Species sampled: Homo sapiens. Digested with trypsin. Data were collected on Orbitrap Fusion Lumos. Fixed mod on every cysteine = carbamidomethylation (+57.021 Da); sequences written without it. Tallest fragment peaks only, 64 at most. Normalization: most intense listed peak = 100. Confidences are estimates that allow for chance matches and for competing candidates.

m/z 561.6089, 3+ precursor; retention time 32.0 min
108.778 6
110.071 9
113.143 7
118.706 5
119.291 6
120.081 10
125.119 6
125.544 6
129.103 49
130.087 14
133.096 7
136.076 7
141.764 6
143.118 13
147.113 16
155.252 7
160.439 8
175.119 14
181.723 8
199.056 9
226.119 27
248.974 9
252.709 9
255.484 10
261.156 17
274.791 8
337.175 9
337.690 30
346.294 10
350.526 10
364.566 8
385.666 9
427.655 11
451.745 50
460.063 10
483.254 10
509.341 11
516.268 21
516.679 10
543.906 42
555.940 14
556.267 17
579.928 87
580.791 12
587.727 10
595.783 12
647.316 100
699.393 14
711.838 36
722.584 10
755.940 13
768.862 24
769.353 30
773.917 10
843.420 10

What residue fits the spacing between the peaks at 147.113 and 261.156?
The interval measures 114.043 and matches asparagine (N), residue mass 114.043.

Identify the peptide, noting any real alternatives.
FRRVDIDEFDENK (confidence 99%)

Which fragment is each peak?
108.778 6 ?
110.071 9 ?
113.143 7 ?
118.706 5 ?
119.291 6 ?
120.081 10 Imm-F
125.119 6 ?
125.544 6 ?
129.103 49 y1-H2O
130.087 14 y1-NH3
133.096 7 ?
136.076 7 ?
141.764 6 ?
143.118 13 ?
147.113 16 y1
155.252 7 ?
160.439 8 ?
175.119 14 ?
181.723 8 ?
199.056 9 ?
226.119 27 ?
248.974 9 ?
252.709 9 ?
255.484 10 ?
261.156 17 y2
274.791 8 ?
337.175 9 ?
337.690 30 b5²⁺
346.294 10 ?
350.526 10 ?
364.566 8 ?
385.666 9 ?
427.655 11 ?
451.745 50 b7²⁺
460.063 10 ?
483.254 10 ?
509.341 11 ?
516.268 21 b8²⁺
516.679 10 ?
543.906 42 ?
555.940 14 precursor-NH3³⁺
556.267 17 ?
579.928 87 ?
580.791 12 ?
587.727 10 ?
595.783 12 ?
647.316 100 b10²⁺
699.393 14 ?
711.838 36 b11²⁺
722.584 10 ?
755.940 13 ?
768.862 24 b12²⁺
769.353 30 ?
773.917 10 ?
843.420 10 ?

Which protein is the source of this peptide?
Actin-related protein 2/3 complex subunit 5-like protein (ARPC5L, Q9BPX5), residues 10 to 22.